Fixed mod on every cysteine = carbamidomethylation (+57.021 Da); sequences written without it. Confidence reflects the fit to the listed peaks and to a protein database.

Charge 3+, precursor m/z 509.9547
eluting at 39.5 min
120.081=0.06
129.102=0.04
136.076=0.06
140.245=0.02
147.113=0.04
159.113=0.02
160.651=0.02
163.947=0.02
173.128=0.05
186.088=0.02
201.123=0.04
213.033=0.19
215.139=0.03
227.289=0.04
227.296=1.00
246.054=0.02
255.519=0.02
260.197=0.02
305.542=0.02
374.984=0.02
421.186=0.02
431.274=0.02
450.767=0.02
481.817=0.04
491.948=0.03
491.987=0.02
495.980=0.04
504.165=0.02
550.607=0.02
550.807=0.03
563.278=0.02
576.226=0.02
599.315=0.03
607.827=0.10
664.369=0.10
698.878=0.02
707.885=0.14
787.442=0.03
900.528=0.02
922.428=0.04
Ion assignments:
  129.102 y1-H2O
  147.113 y1
  173.128 a2
  201.123 b2
  431.274 y3
  450.767 y7++
  550.807 y9++
  599.315 y10-NH3++
  607.827 y10++
  664.369 y11++
  698.878 y12-H2O++
  707.885 y12++
  787.442 y6
  900.528 y7
Sequences that fit:
1. LSLNAELQLDRQK - very high, 99%
Modified residues: none | Precursor error: +0.4 ppm | Share of listed intensity explained: 27% | Source protein: Integrin alpha-IIb (ITGA2B, P08514) | Position in protein: 533-545 | Protein's organism: Homo sapiens | Residues the ladder does not order: A5-E6, Q8-D10, R11-Q12

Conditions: The specimen is from Homo sapiens. The protease here was trypsin. Recorded with HCD fragmentation (instrument: Orbitrap Exploris 480).